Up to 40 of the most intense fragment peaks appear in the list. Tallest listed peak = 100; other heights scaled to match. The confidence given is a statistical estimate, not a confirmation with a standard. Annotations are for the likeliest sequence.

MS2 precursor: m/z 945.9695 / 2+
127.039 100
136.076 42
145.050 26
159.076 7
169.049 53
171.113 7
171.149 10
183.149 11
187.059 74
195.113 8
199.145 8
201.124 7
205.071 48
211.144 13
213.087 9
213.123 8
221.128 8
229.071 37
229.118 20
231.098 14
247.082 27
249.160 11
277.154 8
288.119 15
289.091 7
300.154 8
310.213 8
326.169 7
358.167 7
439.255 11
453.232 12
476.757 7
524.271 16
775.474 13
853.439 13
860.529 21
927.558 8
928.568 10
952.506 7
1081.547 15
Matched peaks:
136.076  Imm-Y
171.149  a2
199.145  b2
231.098  y2-H2O
288.119  y3-H2O
853.439  b9
952.506  b10
1081.547  b11
Peptide matches:
  VVDQGGSPLVEVEYLGET - 0.60
  something else - 0.40
Precursor neutral mass: 1889.924 Da

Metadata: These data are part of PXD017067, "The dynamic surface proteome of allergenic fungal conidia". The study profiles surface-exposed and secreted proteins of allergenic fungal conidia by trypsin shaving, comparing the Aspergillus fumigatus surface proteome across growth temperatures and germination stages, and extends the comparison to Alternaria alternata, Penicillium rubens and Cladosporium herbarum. Conditions of this sample: organism: Alternaria alternata; material: resting conidia. Proteins were subjected to digestion with trypsin. MS/MS acquired on Q Exactive.